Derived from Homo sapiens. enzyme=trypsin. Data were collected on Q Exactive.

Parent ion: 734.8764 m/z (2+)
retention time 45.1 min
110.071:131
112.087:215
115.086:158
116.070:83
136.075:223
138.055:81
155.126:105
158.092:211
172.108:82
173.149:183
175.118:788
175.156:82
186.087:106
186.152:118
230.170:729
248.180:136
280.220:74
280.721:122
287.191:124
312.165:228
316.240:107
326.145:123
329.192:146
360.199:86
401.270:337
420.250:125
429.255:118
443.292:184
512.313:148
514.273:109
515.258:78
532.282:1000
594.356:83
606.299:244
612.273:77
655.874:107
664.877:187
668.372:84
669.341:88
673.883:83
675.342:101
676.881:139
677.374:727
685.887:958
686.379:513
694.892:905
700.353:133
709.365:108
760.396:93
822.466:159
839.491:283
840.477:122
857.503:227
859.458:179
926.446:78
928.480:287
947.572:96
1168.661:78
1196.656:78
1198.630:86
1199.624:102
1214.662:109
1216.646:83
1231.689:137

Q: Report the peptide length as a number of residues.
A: Residue count: 11.

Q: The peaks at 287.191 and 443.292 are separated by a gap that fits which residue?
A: The gap comes to 156.101. The residue that fits is arginine (R), residue mass 156.101.

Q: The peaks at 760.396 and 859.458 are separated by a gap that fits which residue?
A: Gap: 99.062 | Match: valine (V) | Residue mass: 99.068

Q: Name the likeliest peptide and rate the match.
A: [TMT6plex]-GRS[Phospho]VLDATGQR
Probability: 99%
Alternative assignments: none

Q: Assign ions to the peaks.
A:
- immonium R-NH3, 112.087
- y1-NH3, 158.092
- y1, 175.118
- intact tag, 230.170
- b1, 287.191
- y3, 360.199
- b6-H3PO4++, 420.250
- b2, 443.292
- b3-H3PO4, 512.313
- y5-H2O, 514.273
- y5-NH3, 515.258
- y5, 532.282
- precursor-H3PO4++, 685.887
- b4, 709.365
- y7, 760.396
- b6-H3PO4, 839.491
- y8, 859.458
- y9-H3PO4, 928.480
- b10-H3PO4, 1196.656

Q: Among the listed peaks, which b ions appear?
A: b1, b2 and b4.